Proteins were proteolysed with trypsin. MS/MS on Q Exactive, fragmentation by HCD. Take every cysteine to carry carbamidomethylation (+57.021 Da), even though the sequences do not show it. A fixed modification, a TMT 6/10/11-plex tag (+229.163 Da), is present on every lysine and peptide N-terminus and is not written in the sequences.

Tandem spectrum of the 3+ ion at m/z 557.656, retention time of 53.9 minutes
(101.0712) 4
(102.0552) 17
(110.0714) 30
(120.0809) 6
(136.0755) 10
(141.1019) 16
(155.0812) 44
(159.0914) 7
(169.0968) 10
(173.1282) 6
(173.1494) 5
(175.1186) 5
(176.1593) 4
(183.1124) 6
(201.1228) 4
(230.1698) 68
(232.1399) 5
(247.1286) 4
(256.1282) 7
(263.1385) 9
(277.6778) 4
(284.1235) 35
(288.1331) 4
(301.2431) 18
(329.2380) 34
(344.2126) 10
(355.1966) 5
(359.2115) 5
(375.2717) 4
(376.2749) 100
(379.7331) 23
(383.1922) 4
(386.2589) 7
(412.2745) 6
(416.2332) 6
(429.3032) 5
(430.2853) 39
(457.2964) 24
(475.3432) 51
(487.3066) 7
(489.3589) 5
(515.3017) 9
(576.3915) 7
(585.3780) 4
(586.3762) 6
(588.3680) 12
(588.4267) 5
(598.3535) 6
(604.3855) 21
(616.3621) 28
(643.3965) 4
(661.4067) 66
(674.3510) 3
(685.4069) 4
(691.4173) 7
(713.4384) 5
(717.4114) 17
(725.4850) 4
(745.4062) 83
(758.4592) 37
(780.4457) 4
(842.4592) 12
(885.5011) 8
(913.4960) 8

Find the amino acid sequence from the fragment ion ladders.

The neutral mass of the precursor (m/z 557.656, 3+) is 1669.946 Da.

y series (read from the C-terminus; start 19.018, water plus a proton):
y1 376.2749: +357.2571 = K(+229.16)
y2 475.3432: +99.0683 = V
y3 604.3855: +129.0423 = E
y4 661.4067: +57.0212 = G
y5 758.4592: +97.0525 = P
Last y ion to whole peptide (MH+): 912.49 = an unresolved gap

The b ladder begins at 1.007 (a proton) and is read from the N-terminus:
b1 329.2380: +328.2307 = V with the terminal +229.16
b2 430.2853: +101.0473 = T
b3 616.3621: +186.0768 = W
b4 745.4062: +129.0441 = E
b5 842.4592: +97.0530 = P
b6 913.4960: +71.0368 = A

Assigned peptide VTWEPAPGEVK, theoretical mass 1669.945 Da.

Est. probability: 0.99
What each peak is: imm. E (102.0552), int. PA-CO (141.1019), int. PG (155.0812), imm. W (159.0914), int. PA (169.0968), tag ion (230.1698), int. PGE (284.1235), int. TW (288.1331), a1 (301.2431), b1 (329.2380), y1 (376.2749), y5^2 (379.7331), int. PGEV (383.1922), b2-H2O (412.2745), b2 (430.2853), y2 (475.3432), y3-H2O (586.3762), a3 (588.3680), b3-H2O (598.3535), y3 (604.3855), b3 (616.3621), y4-H2O (643.3965), y4 (661.4067), a4 (717.4114), b4 (745.4062), y5 (758.4592), b5 (842.4592), a6 (885.5011), b6 (913.4960)